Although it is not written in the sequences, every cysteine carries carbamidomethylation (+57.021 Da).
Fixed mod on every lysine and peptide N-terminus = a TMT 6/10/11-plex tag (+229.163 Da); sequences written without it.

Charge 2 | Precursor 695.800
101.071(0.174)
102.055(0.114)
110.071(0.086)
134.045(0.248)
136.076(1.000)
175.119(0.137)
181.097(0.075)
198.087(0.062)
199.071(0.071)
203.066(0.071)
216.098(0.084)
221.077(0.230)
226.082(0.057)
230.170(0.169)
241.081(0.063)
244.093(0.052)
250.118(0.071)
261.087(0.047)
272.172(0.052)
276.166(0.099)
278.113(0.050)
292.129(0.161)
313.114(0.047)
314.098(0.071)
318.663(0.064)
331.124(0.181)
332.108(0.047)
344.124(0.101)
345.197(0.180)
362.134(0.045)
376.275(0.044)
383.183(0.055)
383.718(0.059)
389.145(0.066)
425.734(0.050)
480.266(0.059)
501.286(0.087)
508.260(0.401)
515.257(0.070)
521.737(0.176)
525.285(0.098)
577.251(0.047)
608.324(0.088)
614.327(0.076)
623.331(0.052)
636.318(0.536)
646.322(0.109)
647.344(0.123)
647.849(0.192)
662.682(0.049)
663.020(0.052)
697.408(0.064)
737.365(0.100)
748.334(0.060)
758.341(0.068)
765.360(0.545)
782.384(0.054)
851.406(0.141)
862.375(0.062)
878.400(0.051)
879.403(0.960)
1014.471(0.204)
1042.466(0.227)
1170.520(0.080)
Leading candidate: DYQENYQSD (very strong)
Modifications: only the fixed ones
Intensity explained: 71%
Backbone bonds with an ion: 8 of 8
From protein: Y-box-binding protein 1 (ybx1, B5DE31)
Taxon: Danio rerio
Measured neutral mass: 1389.585 Da
Termini: one end was not made by the enzyme
Order taken from the database: none
Assigned peaks: 136.076 = imm. Y | 879.403 = b5 | 765.360 = b4 | 636.318 = b3 | 508.260 = b2 | 134.045 = y1 | 221.077 = y2 | 1042.466 = b6 | 1014.471 = a6 | 331.124 = y3-H2O | 345.197 = b1 | 101.071 = imm. Q | 230.170 = cleaved tag | 292.129 = internal YQ | 851.406 = a5 | 102.055 = imm. E | 737.365 = a4 | 608.324 = a3 | 216.098 = internal QS | 1170.520 = b7 | 250.118 = internal NY-CO | 203.066 = y2-H2O | 862.375 = b5-NH3 | 198.087 = internal QS-H2O | 748.334 = b4-NH3 | 480.266 = a2 | 226.082 = internal EN-H2O | 244.093 = internal EN | 278.113 = internal NY | 332.108 = y3-NH3

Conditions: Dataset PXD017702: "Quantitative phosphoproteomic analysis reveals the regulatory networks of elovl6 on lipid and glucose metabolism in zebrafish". This one is from Danio rerio. Recorded for this sample: material: liver; extract: IMAC phosphopeptide enrichment; tmt mix: wild type and elovl6 knockout livers. For digestion, trypsin was used. The fragmentation method was HCD, and the measurements were made on Q Exactive Plus.